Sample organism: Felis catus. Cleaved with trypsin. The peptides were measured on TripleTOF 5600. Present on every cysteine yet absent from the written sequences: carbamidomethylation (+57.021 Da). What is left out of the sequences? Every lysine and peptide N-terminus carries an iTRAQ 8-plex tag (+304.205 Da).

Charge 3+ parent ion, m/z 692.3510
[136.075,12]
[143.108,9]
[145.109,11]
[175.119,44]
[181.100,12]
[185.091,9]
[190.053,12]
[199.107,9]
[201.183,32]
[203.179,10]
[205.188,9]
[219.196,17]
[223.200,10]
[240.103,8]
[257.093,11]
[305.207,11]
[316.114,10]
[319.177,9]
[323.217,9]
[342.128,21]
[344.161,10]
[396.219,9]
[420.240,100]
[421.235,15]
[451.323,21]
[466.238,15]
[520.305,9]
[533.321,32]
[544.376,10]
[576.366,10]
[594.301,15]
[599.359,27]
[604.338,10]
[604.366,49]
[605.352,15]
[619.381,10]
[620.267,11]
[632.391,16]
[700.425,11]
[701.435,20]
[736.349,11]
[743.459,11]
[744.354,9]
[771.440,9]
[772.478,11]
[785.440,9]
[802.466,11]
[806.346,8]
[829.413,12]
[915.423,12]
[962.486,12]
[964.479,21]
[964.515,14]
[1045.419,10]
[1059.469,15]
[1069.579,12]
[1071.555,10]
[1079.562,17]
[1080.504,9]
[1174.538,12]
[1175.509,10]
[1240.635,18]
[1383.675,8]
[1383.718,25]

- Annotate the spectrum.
  175.12 [y1]; 319.18 [y3]; 420.24 [b1]; 466.24 [y4]; 533.32 [b2]; 576.37 [a3]; 594.30 [y5]; 604.37 [b3]; 736.35 [y14(2+)]; 802.47 [b5]; 915.42 [y8]; 1059.47 [y10]

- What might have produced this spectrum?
  DLAPTVDGSSSFQFSGR - confident, 99%

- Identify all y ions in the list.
  y1, y3, y4, y5, y8, y10 and y14.

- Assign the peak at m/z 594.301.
  The signal at m/z 594.301 corresponds to y5, namely the last 5 residues (QFSGR), charge 1+.